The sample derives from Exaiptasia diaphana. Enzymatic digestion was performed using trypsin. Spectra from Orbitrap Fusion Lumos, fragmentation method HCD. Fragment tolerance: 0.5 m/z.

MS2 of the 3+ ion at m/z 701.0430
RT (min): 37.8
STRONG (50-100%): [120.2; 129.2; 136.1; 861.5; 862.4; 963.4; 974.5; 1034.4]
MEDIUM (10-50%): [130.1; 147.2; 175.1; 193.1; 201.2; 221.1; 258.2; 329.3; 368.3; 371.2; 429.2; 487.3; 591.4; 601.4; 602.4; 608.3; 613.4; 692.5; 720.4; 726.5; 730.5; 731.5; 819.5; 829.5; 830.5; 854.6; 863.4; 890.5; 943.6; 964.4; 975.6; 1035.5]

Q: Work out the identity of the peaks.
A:
147.2: y1 +K
591.4: y6
720.4: y7 +E
819.5: y8 +V
890.5: y9 +A
258.2: b2 +KE
371.2: b3 +L
613.4: b5 +LE
726.5: b6 +L
854.6: b7 +Q
129.2: y1-H2O
487.3: y5-NH3

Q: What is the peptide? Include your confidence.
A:
1. KELLELQAQSAAVESTGQAK (99%)